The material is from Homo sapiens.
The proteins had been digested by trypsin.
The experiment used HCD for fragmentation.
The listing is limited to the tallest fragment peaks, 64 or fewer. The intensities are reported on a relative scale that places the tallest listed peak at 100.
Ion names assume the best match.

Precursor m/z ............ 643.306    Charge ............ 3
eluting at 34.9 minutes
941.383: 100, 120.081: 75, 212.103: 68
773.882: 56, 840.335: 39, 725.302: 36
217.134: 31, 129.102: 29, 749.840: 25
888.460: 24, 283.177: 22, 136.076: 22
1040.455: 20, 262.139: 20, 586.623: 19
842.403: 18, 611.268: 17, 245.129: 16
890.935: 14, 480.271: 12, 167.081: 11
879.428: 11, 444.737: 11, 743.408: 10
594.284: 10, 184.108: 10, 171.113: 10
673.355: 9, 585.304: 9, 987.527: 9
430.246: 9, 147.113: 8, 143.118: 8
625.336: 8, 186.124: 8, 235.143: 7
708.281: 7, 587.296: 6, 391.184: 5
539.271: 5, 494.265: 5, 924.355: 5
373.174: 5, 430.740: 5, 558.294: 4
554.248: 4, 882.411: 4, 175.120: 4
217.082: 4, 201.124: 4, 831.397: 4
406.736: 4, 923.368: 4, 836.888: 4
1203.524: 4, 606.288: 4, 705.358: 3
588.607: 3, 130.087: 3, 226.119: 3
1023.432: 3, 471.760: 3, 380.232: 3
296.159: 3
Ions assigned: 147.113 (y1); 262.139 (y2); 391.184 (y3); 554.248 (y4); 611.268 (y5); 725.302 (y6); 840.335 (y7); 941.383 (y8); 1040.455 (y9); 1203.524 (y10); 749.840 (y13++); 842.403 (y15++); 890.935 (y16++); 594.284 (y16+++); 245.129 (b2); 430.246 (b4); 888.460 (b8); 444.737 (b8++); 987.527 (b9); 494.265 (b9++); 129.102 (y1-H2O); 130.087 (y1-NH3); 373.174 (y3-H2O); 708.281 (y6-NH3); 923.368 (y8-H2O); 924.355 (y8-NH3); 1023.432 (y9-NH3); 882.411 (b16-H2O++); 217.134 (a2); 186.124 (GK internal); 201.124 (VT internal); 217.082 (TD internal); 283.177 (PGK internal); 296.159 (PPT internal); 380.232 (PGKP internal); 558.294 (PPTYV internal); 120.081 (Imm-F); 136.076 (Imm-Y)
Sequence: FPGKPPTYVTDNGYEDK
Assignment confidence: high, 99%
Modifications: none | Molecular formula: C88H126N20O29 | Calculated monoisotopic mass: 1926.9000 Da | Explained intensity: 68% | Cleavages seen: 13 of 16 | Organism: Homo sapiens | Order taken from the database: G3-K4, P5-T7